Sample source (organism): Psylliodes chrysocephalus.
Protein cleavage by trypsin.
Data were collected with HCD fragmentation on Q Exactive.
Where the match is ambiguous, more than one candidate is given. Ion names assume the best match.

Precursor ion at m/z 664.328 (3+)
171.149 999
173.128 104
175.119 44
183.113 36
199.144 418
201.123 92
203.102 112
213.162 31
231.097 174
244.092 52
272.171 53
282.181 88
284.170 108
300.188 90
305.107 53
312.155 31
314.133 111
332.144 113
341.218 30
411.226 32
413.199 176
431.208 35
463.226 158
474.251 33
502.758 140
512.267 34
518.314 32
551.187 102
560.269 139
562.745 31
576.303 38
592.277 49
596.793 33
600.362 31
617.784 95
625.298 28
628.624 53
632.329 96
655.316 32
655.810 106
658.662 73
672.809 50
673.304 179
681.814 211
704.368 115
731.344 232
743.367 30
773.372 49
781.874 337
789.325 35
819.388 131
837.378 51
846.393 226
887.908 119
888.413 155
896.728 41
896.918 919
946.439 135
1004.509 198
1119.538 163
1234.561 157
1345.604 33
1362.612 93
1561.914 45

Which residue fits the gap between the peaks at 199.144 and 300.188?
The match is threonine (T): gap 101.044, residue mass 101.048.

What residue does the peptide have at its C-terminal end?
Arginine, written R.

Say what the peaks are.
ion	m/z
a2	171.149
y16++	896.918
b2	199.144
y14++	781.874
y13++	731.344
y15++	846.393
y12++	681.814
y9	1004.509
y12-NH3++	673.304
int. TE	231.097
y10	1119.538
y4	463.226
y11	1234.561
y16-NH3++	888.413
y9++	502.758
y10++	560.269
y17++	946.439
y7	819.388
y16-H2O++	887.908
y6	704.368
int. TET	332.144
int. TE-CO	203.102
int. TET-H2O	314.133
int. VT-CO	173.128
y11++	617.784
y12	1362.612
int. VT	201.123
b3	300.188
b3-H2O	282.181
int. QD	244.092
y15-H2O++	837.378
y12-H2O++	672.809
y1	175.119
y5	576.303
int. VT-H2O	183.113
b5-H2O	512.267
y8++	474.251
y12-NH3	1345.604
b4-H2O	411.226

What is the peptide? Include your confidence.
VVTETVQDN(+0.98)GKDQLSNSR
Posterior probability: 99%

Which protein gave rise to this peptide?
Uncharacterized protein (PSYICH_LOCUS1639, A0A9P0CLT3), residues 5 to 22.

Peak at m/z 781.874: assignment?
The ion y14++ gives the peak at m/z 781.874; it corresponds to the last 14 residues (TVQDNGKDQLSNSR), charge 2+.